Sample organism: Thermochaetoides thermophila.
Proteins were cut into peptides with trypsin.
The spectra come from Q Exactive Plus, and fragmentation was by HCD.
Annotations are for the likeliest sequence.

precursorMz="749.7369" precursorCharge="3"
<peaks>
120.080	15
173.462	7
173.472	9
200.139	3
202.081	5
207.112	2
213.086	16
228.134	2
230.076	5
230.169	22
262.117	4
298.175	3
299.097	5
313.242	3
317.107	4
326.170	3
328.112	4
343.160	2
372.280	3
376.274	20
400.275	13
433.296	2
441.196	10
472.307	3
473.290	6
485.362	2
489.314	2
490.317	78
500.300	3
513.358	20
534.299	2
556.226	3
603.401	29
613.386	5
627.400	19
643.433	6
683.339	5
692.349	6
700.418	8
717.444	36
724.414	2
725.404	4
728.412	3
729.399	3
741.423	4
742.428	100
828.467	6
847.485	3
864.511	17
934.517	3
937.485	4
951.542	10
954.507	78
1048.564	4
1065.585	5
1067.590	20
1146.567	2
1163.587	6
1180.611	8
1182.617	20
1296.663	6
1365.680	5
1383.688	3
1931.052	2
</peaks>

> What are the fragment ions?
y1 +K(tmt) = 376.274 | y2 +N = 490.317 | y3 +I = 603.401 | y4 +N = 717.444 | y5 +F = 864.511 | y6 +S = 951.542 | y7 +N = 1065.585 | y8 +D = 1180.611 | b2 +(tmt)-GL = 400.275 | b3 +I = 513.358 | b4 +N = 627.400 | b5 +D = 742.428 | b7 +PD = 954.507 | b8 +I = 1067.590 | b9 +D = 1182.617 | b10 +N = 1296.663 | b11 +S = 1383.688 | y2-H2O = 472.307 | y2-NH3 = 473.290 | y4-NH3 = 700.418 | y5-NH3 = 847.485 | y6-NH3 = 934.517 | y7-NH3 = 1048.564 | y8-NH3 = 1163.587 | b5-H2O = 724.414 | b5-NH3 = 725.404 | b7-NH3 = 937.485 | b11-H2O = 1365.680 | a2 = 372.280 | a3 = 485.362 | IN-CO internal = 200.139 | NS internal = 202.081 | DP internal = 213.086 | IN internal = 228.134 | ND internal = 230.076 | FN internal = 262.117 | DNS-H2O internal = 299.097 | DNS internal = 317.107 | PDI internal = 326.170 | DPD internal = 328.112 | IND internal = 343.160 | DPDI internal = 441.196 | imm. F = 120.080 | tag ion = 230.169

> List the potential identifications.
(tmt)-GLINDPDIDNSFNINK(tmt) (99%)

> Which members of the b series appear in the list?
b2, b3, b4, b5, b7, b8, b9, b10 and b11.

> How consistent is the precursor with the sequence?
Since the calculated m/z is 749.7389, the error works out to -2.7 ppm.

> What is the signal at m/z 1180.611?
At m/z 1180.611: y8, corresponding to the last 8 residues (DNSFNINK), charge 1+.